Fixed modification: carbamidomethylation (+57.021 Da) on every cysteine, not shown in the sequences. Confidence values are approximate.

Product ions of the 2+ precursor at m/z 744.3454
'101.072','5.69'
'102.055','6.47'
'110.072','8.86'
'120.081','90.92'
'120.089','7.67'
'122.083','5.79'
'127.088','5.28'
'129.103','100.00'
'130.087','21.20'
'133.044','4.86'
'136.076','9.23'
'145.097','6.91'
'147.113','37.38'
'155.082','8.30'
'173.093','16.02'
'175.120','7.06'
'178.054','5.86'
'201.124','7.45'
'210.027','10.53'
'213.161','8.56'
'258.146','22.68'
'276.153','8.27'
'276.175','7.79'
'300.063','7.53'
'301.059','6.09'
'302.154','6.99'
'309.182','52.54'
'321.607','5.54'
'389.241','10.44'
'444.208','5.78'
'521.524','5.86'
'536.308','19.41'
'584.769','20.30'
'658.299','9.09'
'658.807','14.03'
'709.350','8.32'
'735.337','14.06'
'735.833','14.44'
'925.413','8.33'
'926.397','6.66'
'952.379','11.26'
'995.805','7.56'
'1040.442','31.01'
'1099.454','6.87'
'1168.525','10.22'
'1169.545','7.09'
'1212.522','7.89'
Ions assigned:
147.113  y1 +K
276.153  y2 +E
389.241  y3 +L
536.308  y4 +F
925.413  y7 +CND
1040.442  y8 +D
1168.525  y9 +K
584.769  y9^2
658.299  y10^2 +F
173.093  b2 +AT
952.379  b8
1099.454  b9 +F
1212.522  b10 +L
129.103  y1-H2O
130.087  y1-NH3
258.146  y2-H2O
155.082  b2-H2O
302.154  b3-H2O
145.097  a2
735.337  p-H2O^2
735.833  p-NH3^2
102.055  immonium E
120.081  immonium F
133.044  immonium C(cam)
658.807  y10^2 isotope
Match: ATFKDCNDFLEK (prob. 0.99)
Modified residues: only the fixed ones | Chemical formula: C65H98N16O22S | Theoretical neutral mass: 1486.6762 Da | Precursor mass error: +0.0 ppm | Intensity explained: 71% | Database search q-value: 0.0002 | Neutral mass: 1486.676 Da | Residues the ladder does not order: A1-T2, C6-D8

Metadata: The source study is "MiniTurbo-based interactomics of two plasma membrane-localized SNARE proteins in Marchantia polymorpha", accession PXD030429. In terms of species, the sample is from Marchantia polymorpha. The protein sample was treated with trypsin for digestion. Spectra were acquired by HCD fragmentation; the instrument was Q Exactive.